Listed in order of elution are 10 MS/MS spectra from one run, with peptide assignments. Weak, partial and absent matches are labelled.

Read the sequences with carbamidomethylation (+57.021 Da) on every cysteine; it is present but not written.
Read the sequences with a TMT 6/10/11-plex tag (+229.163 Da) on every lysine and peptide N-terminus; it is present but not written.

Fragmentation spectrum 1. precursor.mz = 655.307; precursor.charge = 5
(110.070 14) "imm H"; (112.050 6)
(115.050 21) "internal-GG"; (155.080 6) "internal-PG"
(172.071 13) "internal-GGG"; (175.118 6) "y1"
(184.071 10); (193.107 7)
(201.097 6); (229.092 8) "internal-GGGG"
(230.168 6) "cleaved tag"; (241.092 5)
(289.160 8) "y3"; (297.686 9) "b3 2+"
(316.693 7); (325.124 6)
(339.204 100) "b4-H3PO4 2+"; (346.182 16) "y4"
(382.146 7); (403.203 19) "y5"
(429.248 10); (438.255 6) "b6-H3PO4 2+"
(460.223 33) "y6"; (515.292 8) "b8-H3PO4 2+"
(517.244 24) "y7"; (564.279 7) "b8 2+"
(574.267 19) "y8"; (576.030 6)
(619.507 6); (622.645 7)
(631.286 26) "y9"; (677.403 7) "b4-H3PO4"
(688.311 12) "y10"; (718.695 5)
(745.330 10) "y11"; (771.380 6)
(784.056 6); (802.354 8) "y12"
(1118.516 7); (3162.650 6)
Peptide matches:
* RAHT(ph)PTPGIYM(ox)GRPTHSGGGGGGGGGGGGGGGGR, fairly high, 85%
Species: Homo sapiens

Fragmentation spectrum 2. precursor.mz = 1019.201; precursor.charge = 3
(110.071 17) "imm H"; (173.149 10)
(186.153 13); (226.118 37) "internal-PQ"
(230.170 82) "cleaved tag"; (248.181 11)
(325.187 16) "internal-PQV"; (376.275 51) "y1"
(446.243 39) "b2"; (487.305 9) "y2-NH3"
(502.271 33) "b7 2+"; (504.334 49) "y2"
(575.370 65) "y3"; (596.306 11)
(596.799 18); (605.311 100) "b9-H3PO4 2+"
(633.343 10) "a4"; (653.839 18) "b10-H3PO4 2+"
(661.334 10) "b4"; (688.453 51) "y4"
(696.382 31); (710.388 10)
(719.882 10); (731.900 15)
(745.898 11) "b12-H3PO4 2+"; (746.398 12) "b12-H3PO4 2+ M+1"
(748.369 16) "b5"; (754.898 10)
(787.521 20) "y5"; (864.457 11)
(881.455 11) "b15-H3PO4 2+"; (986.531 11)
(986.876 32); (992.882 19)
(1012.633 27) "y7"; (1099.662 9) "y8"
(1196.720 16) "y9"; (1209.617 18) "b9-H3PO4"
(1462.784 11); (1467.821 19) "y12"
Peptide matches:
* TDSQSVRHS(ph)PIAPSSPSPQVLAQK, high, 99%
Species: Homo sapiens

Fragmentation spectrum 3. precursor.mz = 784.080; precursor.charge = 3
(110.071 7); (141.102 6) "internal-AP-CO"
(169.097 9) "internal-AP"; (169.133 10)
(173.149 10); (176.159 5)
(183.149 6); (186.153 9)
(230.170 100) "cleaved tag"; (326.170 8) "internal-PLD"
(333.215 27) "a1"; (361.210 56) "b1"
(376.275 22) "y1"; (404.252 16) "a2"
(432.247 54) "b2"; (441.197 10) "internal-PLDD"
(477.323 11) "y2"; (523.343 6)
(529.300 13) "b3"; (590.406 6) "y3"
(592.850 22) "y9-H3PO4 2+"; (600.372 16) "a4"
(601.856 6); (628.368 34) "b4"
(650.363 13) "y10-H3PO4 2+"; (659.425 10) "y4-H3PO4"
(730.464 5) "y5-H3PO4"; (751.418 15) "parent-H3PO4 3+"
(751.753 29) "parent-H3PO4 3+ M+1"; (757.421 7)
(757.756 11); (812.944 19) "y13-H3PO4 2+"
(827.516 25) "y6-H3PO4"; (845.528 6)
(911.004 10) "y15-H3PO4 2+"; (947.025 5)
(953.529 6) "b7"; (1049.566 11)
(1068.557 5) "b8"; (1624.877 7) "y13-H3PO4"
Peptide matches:
* MAPVPLDDSNRPAS(ph)LTK, medium, 80%
* MAPVPLDDS(ph)NRPASLTK, very low, 20%
The doubt is over which residue is modified.
Species: Homo sapiens

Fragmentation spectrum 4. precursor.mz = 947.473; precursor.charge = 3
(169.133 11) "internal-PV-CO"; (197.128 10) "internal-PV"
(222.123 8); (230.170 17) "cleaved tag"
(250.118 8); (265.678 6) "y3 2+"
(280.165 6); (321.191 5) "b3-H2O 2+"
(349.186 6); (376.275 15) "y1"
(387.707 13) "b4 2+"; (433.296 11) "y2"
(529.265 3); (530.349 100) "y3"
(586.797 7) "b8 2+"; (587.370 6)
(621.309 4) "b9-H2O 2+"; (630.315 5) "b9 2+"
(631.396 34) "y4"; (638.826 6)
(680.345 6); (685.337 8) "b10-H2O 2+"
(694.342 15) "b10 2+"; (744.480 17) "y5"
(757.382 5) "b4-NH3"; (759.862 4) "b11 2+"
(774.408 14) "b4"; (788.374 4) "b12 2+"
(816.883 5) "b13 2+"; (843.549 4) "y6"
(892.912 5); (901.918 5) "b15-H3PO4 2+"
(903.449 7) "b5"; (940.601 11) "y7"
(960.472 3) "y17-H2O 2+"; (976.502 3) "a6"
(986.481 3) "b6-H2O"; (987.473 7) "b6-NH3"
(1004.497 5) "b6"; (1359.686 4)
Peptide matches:
* SRWDETPASQMGGST(ph)PVLTPGK, medium, 75%
* SRWDETPASQMGGS(ph)TPVLTPGK, very low, 20%
The doubt is over which residue is modified.
Species: Homo sapiens

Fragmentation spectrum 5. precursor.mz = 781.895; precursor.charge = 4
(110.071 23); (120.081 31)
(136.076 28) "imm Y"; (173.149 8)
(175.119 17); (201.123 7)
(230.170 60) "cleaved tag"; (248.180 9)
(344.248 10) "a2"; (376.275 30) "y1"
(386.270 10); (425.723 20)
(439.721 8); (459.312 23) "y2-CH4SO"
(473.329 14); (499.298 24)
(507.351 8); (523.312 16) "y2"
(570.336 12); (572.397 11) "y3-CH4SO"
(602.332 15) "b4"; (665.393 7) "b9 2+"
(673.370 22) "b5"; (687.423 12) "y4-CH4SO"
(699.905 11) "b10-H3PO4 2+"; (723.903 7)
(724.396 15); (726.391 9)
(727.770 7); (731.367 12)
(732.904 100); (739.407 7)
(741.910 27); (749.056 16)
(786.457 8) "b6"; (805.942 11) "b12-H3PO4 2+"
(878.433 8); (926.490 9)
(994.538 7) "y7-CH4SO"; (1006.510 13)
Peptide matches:
* AATEALGEKS(ph)PDSATVSGYDIM(ox)K, fairly high, 85%
Species: Homo sapiens

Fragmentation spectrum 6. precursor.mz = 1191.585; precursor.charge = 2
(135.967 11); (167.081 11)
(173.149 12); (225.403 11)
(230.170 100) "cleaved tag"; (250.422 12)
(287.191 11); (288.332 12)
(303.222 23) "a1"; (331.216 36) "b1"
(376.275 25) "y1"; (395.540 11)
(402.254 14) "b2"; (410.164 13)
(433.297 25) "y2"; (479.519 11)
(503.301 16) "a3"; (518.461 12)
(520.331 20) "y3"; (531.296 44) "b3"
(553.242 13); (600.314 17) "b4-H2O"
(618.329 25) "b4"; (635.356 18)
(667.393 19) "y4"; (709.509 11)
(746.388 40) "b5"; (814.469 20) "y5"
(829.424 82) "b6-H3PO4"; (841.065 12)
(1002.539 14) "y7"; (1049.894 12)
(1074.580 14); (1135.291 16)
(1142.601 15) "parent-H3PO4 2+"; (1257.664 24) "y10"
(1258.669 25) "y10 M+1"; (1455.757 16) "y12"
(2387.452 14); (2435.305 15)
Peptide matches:
* TAESQT(ph)PTPSATSFFSGK, high, 98%
Species: Homo sapiens

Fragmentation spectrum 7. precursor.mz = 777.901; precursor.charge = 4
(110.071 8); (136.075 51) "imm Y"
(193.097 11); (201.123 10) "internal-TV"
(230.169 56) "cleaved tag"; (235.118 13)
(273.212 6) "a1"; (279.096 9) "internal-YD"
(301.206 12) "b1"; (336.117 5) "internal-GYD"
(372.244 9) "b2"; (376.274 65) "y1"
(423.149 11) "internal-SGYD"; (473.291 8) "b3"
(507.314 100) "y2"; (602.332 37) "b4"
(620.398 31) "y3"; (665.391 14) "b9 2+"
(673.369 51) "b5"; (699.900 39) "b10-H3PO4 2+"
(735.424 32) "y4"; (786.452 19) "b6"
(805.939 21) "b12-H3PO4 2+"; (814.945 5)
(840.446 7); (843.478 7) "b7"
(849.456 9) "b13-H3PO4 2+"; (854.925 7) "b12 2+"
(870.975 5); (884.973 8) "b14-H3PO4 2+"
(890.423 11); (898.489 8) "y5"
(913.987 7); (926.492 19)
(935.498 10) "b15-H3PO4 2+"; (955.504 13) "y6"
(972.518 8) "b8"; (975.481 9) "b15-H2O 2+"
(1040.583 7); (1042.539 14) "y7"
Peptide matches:
* AATEALGEKS(ph)PDSATVSGYDIMK, high, 99%
Species: Homo sapiens

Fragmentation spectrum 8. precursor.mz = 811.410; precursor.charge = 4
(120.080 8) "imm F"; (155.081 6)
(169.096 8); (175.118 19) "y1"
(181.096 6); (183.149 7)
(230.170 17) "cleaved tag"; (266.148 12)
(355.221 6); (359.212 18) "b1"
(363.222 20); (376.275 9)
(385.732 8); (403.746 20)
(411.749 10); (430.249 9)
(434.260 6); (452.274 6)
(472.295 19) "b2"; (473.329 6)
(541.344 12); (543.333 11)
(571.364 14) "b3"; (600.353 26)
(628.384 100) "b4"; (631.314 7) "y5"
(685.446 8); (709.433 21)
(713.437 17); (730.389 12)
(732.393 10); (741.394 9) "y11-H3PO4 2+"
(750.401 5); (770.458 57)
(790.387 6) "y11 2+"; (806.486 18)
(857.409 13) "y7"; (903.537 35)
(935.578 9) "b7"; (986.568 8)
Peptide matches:
* ELVGPPLAETVFT(ph)PKTS(ph)PENVQDR, low, 60%
* ELVGPPLAET(ph)VFTPKTS(ph)PENVQDR, very low, 15%
* ELVGPPLAETVFT(ph)PKT(ph)SPENVQDR, very low, 10%
The doubt is over which residue is modified.
Species: Homo sapiens

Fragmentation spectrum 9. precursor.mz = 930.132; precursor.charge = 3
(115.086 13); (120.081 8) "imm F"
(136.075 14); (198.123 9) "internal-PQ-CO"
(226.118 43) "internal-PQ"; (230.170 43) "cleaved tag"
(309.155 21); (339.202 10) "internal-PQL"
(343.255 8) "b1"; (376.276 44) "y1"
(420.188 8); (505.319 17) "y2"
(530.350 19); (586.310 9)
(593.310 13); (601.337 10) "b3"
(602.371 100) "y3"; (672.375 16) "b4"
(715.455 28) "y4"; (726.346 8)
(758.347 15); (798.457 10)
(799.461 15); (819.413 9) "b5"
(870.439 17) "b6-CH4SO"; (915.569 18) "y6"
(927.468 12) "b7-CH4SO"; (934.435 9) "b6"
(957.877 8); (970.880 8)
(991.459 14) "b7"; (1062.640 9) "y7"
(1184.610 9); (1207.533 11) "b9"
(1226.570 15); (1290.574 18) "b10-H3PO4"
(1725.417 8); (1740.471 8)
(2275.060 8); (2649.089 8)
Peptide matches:
* IEEAM(ox)DGSET(ph)PQLFTVLPEK, high, 98%
Species: Homo sapiens

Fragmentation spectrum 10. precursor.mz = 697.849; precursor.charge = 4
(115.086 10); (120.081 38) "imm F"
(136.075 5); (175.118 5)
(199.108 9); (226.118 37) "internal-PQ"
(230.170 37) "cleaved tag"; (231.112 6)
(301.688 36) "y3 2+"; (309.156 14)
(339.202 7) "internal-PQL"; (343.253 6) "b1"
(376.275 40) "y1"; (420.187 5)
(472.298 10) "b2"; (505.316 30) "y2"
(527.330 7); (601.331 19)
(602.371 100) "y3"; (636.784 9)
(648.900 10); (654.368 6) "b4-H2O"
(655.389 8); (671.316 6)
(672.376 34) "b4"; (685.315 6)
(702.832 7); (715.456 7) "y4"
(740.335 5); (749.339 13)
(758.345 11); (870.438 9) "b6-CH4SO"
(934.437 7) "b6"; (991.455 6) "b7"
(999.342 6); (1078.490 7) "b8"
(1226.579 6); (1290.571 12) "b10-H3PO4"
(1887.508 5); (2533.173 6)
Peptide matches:
* IEEAM(ox)DGSET(ph)PQLFTVLPEK, fairly high, 90%
* IEEAM(ox)DGSETPQLFT(ph)VLPEK, very low, 5%
The doubt is over which residue is modified.
Species: Homo sapiens

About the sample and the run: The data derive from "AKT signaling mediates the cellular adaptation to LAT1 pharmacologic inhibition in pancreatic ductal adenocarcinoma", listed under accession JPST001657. The sample derives from Homo sapiens. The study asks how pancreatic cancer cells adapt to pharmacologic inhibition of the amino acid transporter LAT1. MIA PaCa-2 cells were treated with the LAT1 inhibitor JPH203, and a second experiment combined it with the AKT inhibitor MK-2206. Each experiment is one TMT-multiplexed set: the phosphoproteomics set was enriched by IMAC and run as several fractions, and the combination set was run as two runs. The sample was digested using trypsin. The data come from Q Exactive.